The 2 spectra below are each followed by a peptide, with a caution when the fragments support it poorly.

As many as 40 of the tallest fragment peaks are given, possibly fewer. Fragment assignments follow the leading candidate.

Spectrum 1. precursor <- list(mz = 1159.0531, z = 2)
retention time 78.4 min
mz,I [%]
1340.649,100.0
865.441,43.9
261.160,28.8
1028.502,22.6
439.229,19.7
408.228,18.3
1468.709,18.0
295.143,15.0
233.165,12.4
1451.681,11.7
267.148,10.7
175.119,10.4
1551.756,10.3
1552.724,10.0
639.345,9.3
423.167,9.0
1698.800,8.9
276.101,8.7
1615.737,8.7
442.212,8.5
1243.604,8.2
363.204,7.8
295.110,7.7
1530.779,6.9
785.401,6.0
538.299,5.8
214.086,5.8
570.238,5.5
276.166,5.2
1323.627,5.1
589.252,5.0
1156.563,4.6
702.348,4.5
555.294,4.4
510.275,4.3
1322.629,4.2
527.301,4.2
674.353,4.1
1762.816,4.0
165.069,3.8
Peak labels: 175.119 y1+, 276.166 y2+, 439.229 y3+, 538.299 y4+, 639.345 y5+, 865.441 y7+, 1028.502 y8+, 1156.563 y9+, 1243.604 y10+, 1340.649 y11+, 1468.709 y12+, 1615.737 y13+, 1762.816 y14+, 261.160 b2+, 408.228 b3+, 555.294 b4+, 1322.629 y11-H2O+, 1323.627 y11-NH3+, 1451.681 y12-NH3+, 785.401 b6-CH4SO+, 233.165 a2+, 527.301 a4+, 267.148 internal-FF-CO, 276.101 internal-M[Oxidation]Q, 295.110 internal-FM[Oxidation], 295.143 internal-FF, 423.167 internal-FM[Oxidation]Q, 442.212 internal-FFF, 570.238 internal-FFM[Oxidation]Q, 589.252 internal-FFFM[Oxidation]
Best match: FLFFFM[Oxidation]QPSQYPETVYTR (75%) or something unlisted (25%)

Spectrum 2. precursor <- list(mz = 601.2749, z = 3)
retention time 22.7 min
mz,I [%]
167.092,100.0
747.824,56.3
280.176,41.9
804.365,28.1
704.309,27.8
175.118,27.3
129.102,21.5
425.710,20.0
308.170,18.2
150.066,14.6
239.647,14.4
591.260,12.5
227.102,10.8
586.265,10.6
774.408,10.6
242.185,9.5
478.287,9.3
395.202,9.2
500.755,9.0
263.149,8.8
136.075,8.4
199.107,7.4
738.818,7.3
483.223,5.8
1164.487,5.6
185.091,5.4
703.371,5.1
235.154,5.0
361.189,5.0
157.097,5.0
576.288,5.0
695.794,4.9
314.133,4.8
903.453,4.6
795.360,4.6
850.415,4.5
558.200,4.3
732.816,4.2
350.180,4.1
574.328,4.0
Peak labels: 175.118 y1+, 478.287 y3+, 239.647 y3++, 361.189 y5++, 850.415 y6+, 425.710 y6++, 483.223 y7++, 591.260 y9++, 704.309 y11++, 747.824 y12++, 804.365 y13++, 308.170 b2+, 395.202 b3+, 576.288 y4-NH3+, 1164.487 y9-NH3+, 695.794 y11-NH3++, 738.818 y12-H2O++, 795.360 y13-H2O++, 167.092 a1+, 280.176 a2+, 157.097 internal-SP-CO, 185.091 internal-SP, 199.107 internal-PE-CO, 227.102 internal-PE, 314.133 internal-SPE, 558.200 internal-PESED
Best match: [Carbamidomethyl]-HLSPESEDEQDFRR (45%) or H[Carbamidomethyl]LSPESEDEQDFRR (45%)
Too few site-determining ions to place the modification firmly.

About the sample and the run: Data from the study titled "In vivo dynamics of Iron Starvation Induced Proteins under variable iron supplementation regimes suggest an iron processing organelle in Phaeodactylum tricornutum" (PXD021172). The sample was obtained from Phaeodactylum tricornutum. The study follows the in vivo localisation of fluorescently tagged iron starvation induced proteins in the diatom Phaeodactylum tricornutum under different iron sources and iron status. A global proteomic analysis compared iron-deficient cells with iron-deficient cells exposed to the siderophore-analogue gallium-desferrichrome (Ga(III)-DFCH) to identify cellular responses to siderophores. Recorded for this sample: material: cells. The proteins underwent trypsin digestion. Spectra were acquired on Q Exactive Plus.